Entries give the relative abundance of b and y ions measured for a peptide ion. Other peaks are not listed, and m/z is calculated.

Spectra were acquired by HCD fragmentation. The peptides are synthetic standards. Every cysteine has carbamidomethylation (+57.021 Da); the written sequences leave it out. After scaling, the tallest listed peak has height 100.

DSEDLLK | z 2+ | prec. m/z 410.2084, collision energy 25
147.11 40 y1
203.07 35 b2
260.20 25 y2
332.11 5 b3
352.69 14 y6^2
373.28 17 y3
447.14 8 b4
488.31 60 y4
560.22 4 b5
617.35 100 y5
704.38 24 y6

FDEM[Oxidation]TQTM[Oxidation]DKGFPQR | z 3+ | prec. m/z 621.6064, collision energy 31
175.12 31 y1
200.62 3 y3^2
263.10 80 b2
303.18 3 y2
366.71 9 y6^2
392.15 26 b3
400.23 100 y3
424.22 4 y7^2
497.74 17 y8^2
539.18 4 b4
547.30 20 y4
548.27 60 y9^2
604.32 88 y5
612.30 45 y10^2
662.82 83 y11^2
732.42 38 y6
736.34 45 y12^2
800.86 40 y13^2
847.44 26 y7
858.37 45 y14^2
994.48 9 y8
1095.53 24 y9
1223.58 5 y10
1324.63 5 y11

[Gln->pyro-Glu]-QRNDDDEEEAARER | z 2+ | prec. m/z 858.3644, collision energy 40
175.12 87 y1
268.14 52 b2
304.16 25 y2
382.18 18 b3
430.71 6 y7^2
495.24 23 y8^2
497.21 99 b4
552.75 6 y9^2
602.34 17 y5
610.26 11 y10^2
612.24 100 b5
706.79 20 b12^2
727.26 99 b6
731.38 7 y6
771.31 33 b13^2
856.31 22 b7
985.35 22 b8
989.46 23 y8
1104.49 17 y9
1114.39 24 b9
1185.43 21 b10
1219.52 8 y10
1256.47 9 b11
1541.61 6 b13

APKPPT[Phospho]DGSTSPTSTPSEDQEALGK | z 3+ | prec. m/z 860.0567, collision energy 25
204.13 5 y2
297.19 5 b3
317.22 4 y3
388.26 3 y4
537.26 49 y10^2
587.78 9 y11^2
631.30 2 y12^2
645.36 2 y6
659.29 7 b13^2
702.81 3 b14^2
730.35 33 y14^2
753.33 10 b15^2
760.38 4 y7
773.87 3 y15^2
787.34 3 b7
845.37 3 b17^2
889.43 2 y8
896.42 2 y18^2
931.39 1 b9
967.41 2 b19^2
976.46 7 y9
1032.44 2 b10
1073.51 100 y10
1119.47 9 b11
1131.48 1 b22^2
1141.49 5 y22^2
1174.56 10 y11
1188.02 2 b23^2
1261.59 9 y12
1317.57 3 b13
1362.64 3 y13
1459.69 4 y14
1505.65 5 b15

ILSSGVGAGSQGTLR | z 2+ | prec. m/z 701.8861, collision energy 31
175.12 6 y1
227.18 24 b2
288.20 2 y2
314.21 6 b3
389.25 1 y3
423.73 1 y9^2
446.27 5 y4
458.26 3 b5
473.26 1 y10^2
557.33 3 b6
645.34 1 y14^2
661.36 6 y6
718.38 36 y7
789.42 19 y8
846.44 100 y9
945.51 14 y10
1002.53 21 y11
1089.56 18 y12
1176.60 54 y13
1289.68 3 y14

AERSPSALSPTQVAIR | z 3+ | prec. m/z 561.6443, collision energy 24
175.12 3 y1
288.20 3 y2
314.66 1 b6^2
344.21 1 y6^2
350.17 8 b7^2
359.24 9 y3
392.74 100 y7^2
406.72 29 b8^2
436.25 43 y8^2
444.22 1 b4
450.23 47 b9^2
458.31 10 y4
492.80 1 y9^2
498.76 3 b10^2
549.28 3 b11^2
586.37 13 y5
613.31 3 b12^2
628.30 6 b6
662.85 3 b13^2
687.41 13 y6
698.36 3 b14^2
699.34 41 b7
754.91 1 b15^2
784.47 100 y7
812.43 40 b8
871.50 33 y8
899.46 52 b9
984.58 1 y9

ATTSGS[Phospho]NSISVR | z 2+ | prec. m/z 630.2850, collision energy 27
173.09 40 b2
175.12 26 y1
274.19 13 y2
361.17 10 b4
361.22 69 y3
450.20 14 y8^2
474.30 16 y4
493.72 32 y9^2
544.24 73 y10^2
594.77 17 y11^2
842.38 29 y7
899.40 100 y8
986.43 75 y9
1087.48 61 y10

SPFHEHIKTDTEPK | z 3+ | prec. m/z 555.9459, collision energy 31
147.11 9 y1
185.09 16 b2
244.17 100 y2
332.16 4 b3
368.16 6 b6^2
409.72 12 y7^2
424.71 4 b7^2
466.26 9 y8^2
469.22 4 b4
474.26 22 y4
488.75 12 b8^2
534.79 8 y9^2
539.28 4 b9^2
589.28 7 y5
596.79 22 b10^2
598.26 7 b5
599.31 17 y10^2
647.31 6 b11^2
667.84 58 y11^2
690.33 32 y6
711.84 56 b12^2
735.32 24 b6
741.37 68 y12^2
760.36 4 b13^2
789.90 13 y13^2
818.43 24 y7
848.40 18 b7
931.51 5 y8
1068.57 4 y9
1197.61 3 y10

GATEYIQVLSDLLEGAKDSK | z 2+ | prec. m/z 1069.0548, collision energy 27
147.11 6 y1
230.11 5 b3
234.14 45 y2
349.17 23 y3
359.16 17 b4
477.27 21 y4
522.22 44 b5
548.30 6 y5
605.33 53 y6
635.30 44 b6
734.37 41 y7
751.91 10 y14^2
763.36 23 b7
808.45 14 y15^2
847.45 23 y8
862.43 52 b8
889.98 25 y16^2
954.50 10 y17^2
960.54 35 y9
975.51 30 b9
996.00 3 b19^2
1005.03 13 y18^2
1040.54 3 y19^2
1062.55 10 b10
1075.56 24 y10
1162.59 87 y11
1177.57 10 b11
1275.68 100 y12
1290.66 8 b12
1374.75 52 y13
1403.74 3 b13
1502.81 56 y14
1532.78 6 b14
1615.89 26 y15
1778.95 6 y16
1903.96 12 b18
1908.00 3 y17

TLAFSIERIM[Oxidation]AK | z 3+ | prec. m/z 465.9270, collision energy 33
147.11 12 y1
215.14 40 b2
218.15 11 y2
286.18 4 b3
365.19 5 y3
438.75 6 y7^2
478.27 3 y4
482.27 31 y8^2
555.80 49 y9^2
591.32 100 y10^2
634.37 7 y5
647.86 7 y11^2
763.41 16 y6
876.50 13 y7
963.53 40 y8
1110.60 4 y9

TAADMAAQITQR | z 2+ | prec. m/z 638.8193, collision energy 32
173.09 75 b2
175.12 71 y1
244.13 20 b3
303.18 16 y2
359.16 38 b4
404.23 32 y3
490.20 7 b5
517.31 33 y4
561.23 5 b6
645.37 29 y5
716.40 100 y6
787.44 92 y7
918.48 51 y8
1033.51 41 y9
1104.55 44 y10

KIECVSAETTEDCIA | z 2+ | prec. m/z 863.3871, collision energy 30
203.14 32 y2
242.19 9 b2
363.17 22 y3
371.23 28 b3
459.22 9 b8^2
509.75 17 b9^2
531.26 19 b4
624.79 12 b11^2
630.33 99 b5
682.31 27 b12^2
717.36 36 b6
762.32 9 b13^2
788.40 61 b7
917.44 100 b8
1018.49 61 b9
1119.54 46 b10
1248.58 29 b11
1363.60 42 b12
1523.64 13 b13

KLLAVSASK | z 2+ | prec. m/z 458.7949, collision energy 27
147.11 18 y1
234.14 20 y2
242.19 26 b2
305.18 8 y3
355.27 12 b3
392.21 26 y4
426.31 6 b4
491.28 18 y5
525.38 6 b5
562.32 38 y6
675.40 100 y7
683.45 4 b7
770.48 6 b8
788.49 60 y8